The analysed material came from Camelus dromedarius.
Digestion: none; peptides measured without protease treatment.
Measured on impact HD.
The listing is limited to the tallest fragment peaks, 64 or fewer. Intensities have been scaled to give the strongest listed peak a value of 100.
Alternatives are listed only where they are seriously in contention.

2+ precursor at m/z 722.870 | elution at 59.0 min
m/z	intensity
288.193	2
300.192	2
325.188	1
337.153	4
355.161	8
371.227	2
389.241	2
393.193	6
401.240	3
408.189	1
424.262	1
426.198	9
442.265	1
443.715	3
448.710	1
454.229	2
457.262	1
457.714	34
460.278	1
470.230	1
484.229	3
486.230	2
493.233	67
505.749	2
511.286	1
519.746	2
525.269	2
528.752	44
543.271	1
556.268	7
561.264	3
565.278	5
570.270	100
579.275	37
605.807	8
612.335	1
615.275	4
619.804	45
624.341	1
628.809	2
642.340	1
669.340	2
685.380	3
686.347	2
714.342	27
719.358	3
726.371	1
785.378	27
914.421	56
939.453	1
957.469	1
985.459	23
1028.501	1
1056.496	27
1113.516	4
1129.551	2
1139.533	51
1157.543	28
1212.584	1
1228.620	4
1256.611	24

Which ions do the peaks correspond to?
y3 +VVA	288.193
y4 +T	389.241
y5 +A	460.278
b4	486.230
b5 +E	615.275
b6 +V	714.342
b7 +A	785.378
b7 2+	393.193
b8 +E	914.421
b8 2+	457.714
b9 +A	985.459
b9 2+	493.233
b10 +A	1056.496
b10 2+	528.752
b11 +T	1157.543
b11 2+	579.275
b12 +V	1256.611
b12 2+	628.809
y4-H2O	371.227
y5-H2O	442.265
y7-H2O	642.340
b8-H2O 2+	448.710
b9-H2O 2+	484.229
b10-H2O 2+	519.746
b11-H2O	1139.533
b11-H2O 2+	570.270
b12-H2O 2+	619.804
b13-H2O 2+	669.340
a6	686.347
a9	957.469
a10	1028.501
a11	1129.551
a12	1228.620
internal-TVV	300.192

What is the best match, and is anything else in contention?
[Acetyl]-SAEREVAEAATVVA [near certain, 99%]

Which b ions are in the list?
b4, b5, b6, b7, b8, b9, b10, b11 and b12.